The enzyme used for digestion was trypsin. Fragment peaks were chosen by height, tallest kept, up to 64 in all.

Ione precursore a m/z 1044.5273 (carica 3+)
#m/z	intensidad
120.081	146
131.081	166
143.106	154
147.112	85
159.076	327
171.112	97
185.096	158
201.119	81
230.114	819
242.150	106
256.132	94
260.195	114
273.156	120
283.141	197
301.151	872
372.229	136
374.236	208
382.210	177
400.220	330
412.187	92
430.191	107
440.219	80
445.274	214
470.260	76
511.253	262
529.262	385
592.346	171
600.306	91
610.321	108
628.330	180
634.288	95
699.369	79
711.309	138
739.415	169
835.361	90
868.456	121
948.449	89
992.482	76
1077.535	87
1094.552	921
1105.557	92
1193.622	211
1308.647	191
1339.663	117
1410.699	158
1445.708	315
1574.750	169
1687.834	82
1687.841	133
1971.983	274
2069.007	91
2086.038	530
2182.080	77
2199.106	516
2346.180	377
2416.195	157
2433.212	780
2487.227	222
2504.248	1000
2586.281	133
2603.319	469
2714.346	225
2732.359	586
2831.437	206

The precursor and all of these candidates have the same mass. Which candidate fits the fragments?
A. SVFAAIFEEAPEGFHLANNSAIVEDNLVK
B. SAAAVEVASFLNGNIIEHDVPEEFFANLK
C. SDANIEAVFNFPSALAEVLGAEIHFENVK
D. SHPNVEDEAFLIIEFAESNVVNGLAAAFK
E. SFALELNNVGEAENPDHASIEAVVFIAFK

Option B. Matched b and y fragment ions: 1 for A, 29 for B, 1 for C, 1 for D and 1 for E.

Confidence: 0.99
Annotation: immonium F 120.081 | a2 131.081 | y1 147.112 | b2 159.076 | int. AV 171.112 | b3 230.114 | int. AAV 242.150 | y2 260.195 | a4 273.156 | b4-H2O 283.141 | b4 301.151 | y3 374.236 | b5-H2O 382.210 | b5 400.220 | y4 445.274 | int. NIIE 470.260 | b6-H2O 511.253 | b6 529.262 | y5 592.346 | b7-H2O 610.321 | b7 628.330 | b8 699.369 | y6 739.415 | y7 868.456 | y9-NH3 1077.535 | y9 1094.552 | y10 1193.622 | y11 1308.647 | y12 1445.708 | y13 1574.750 | y14 1687.834 | y17 1971.983 | y18-NH3 2069.007 | y18 2086.038 | y19-NH3 2182.080 | y19 2199.106 | y20 2346.180 | y21-NH3 2416.195 | y21 2433.212 | y22-NH3 2487.227 | y22 2504.248 | y23-NH3 2586.281 | y23 2603.319 | y24-H2O 2714.346 | y24 2732.359 | y25 2831.437